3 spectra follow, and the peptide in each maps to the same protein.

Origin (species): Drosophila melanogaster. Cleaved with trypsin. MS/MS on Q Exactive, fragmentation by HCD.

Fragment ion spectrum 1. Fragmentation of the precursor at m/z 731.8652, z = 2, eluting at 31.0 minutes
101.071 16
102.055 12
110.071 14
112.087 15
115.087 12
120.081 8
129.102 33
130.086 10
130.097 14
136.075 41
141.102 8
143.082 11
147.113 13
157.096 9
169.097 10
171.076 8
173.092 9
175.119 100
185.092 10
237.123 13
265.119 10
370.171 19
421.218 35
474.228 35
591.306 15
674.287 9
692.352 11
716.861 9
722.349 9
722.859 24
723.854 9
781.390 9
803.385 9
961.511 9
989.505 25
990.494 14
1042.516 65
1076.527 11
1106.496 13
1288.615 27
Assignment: YTRPAASLESPDR
Estimated confidence: 0.99
Ion assignments: {"imm. E": 102.06, "imm. R-NH3": 112.09, "AA-CO internal": 115.09, "imm. Y": 136.08, "PA-CO internal": 141.10, "AA internal": 143.08, "SP-CO internal": 157.10, "PA internal": 169.10, "y1": 175.12, "SP internal": 185.09, "a2": 237.12, "b2": 265.12, "y3-NH3": 370.17, "b3": 421.22, "y4": 474.23, "y11-NH3²⁺": 591.31, "precursor-H2O²⁺": 722.86, "y7": 803.39, "a9": 961.51, "b9": 989.51, "y10": 1042.52, "b10": 1076.53, "b12": 1288.62}

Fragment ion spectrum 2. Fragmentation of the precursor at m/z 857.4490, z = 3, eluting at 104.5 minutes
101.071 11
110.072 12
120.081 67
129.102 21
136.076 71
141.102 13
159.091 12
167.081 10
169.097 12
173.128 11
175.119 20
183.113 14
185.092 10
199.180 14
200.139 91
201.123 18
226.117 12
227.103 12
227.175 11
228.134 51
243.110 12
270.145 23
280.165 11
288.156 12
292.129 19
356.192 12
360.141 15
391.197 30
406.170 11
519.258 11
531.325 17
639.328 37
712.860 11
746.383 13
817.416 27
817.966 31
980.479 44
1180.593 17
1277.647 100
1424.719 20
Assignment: NLYQNLISSLFPSIYGNDEVKR
Estimated confidence: 0.99
Ion assignments: {"imm. Q": 101.07, "imm. F": 120.08, "imm. Y": 136.08, "PS-H2O internal": 167.08, "IS-CO internal": 173.13, "y1": 175.12, "IS-H2O internal": 183.11, "PS internal": 185.09, "LI-CO internal": 199.18, "a2": 200.14, "IS internal": 201.12, "LI internal": 227.18, "b2": 228.13, "QN internal": 243.11, "ISS-H2O internal": 270.15, "ISS internal": 288.16, "YQ internal": 292.13, "QNL internal": 356.19, "b3": 391.20, "YQN internal": 406.17, "b4": 519.26, "y4": 531.33, "y11²⁺": 639.33, "y12²⁺": 712.86, "b6": 746.38, "y7": 817.42, "y8": 980.48, "y10": 1180.59, "y11": 1277.65, "y12": 1424.72}

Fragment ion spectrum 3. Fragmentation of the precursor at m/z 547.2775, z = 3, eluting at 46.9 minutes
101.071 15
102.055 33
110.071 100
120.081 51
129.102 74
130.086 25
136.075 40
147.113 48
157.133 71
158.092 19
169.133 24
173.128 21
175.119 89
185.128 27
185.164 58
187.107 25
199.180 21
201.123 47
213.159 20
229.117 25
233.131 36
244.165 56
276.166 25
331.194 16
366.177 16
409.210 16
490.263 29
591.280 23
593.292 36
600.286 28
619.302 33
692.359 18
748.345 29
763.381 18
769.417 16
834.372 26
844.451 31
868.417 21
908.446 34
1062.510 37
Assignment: IVDLHSNIEESVER
Estimated confidence: 0.90
Ion assignments: {"imm. E": 102.06, "imm. H": 110.07, "y1-NH3": 158.09, "y1": 175.12, "a2": 185.16, "b2": 213.16, "DLH internal": 366.18, "y4": 490.26, "y10-H2O²⁺": 591.28, "y10²⁺": 600.29, "y5": 619.30, "y6": 748.35, "y9": 1062.51}

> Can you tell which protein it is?
DNA replication licensing factor Mcm6 (Mcm6, Q9V461).

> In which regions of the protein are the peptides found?
YTRPAASLESPDR (40-52), NLYQNLISSLFPSIYGNDEVKR (337-358), IVDLHSNIEESVER (544-557).

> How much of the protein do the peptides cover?
49 of its 817 residues (6%).